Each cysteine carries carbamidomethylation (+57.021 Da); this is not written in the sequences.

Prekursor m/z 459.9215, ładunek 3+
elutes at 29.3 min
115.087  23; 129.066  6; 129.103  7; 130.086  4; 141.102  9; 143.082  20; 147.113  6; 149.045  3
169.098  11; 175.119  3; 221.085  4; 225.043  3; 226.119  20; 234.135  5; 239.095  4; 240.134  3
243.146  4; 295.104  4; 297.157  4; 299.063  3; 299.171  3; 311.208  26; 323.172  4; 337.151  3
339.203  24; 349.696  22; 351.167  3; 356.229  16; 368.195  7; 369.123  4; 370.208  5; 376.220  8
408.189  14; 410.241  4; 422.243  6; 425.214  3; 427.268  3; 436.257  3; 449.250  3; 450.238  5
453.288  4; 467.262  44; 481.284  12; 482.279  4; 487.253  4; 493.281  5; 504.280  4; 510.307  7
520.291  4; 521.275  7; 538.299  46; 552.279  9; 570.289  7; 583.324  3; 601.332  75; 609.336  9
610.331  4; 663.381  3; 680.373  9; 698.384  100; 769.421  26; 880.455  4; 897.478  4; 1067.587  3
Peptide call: AAPAGIQAPPQSAAK [firm, 99%]
Elemental formula: C60H100N18O19
Calculated monoisotopic mass: 1376.7412 Da
Precursor error: +1.1 ppm
Matched intensity: 75%
Bond coverage: 11 of 14
Taxon: Homo sapiens
Fragment ions: 147.113 y1, 376.220 y4, 504.280 y5, 601.332 y6, 698.384 y7, 349.696 y7^2, 769.421 y8, 897.478 y9, 1067.587 y11, 143.082 b2, 240.134 b3, 368.195 b5, 609.336 b7, 680.373 b8, 129.103 y1-H2O, 130.086 y1-NH3, 487.253 y5-NH3, 583.324 y6-H2O, 880.455 y9-NH3, 115.087 a2, 129.066 int AG, 141.102 int AP-CO, 169.098 int AP, 226.119 int PQ, 297.157 int QAP, 299.171 int GIQ, 323.172 int PPQ, 339.203 int PAGI, 370.208 int AGIQ, 410.241 int IQAP, 467.262 int PAGIQ, 538.299 int PAGIQA, 552.279 int PPQSAA

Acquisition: The sample comes from Homo sapiens. The experiment used HCD for fragmentation.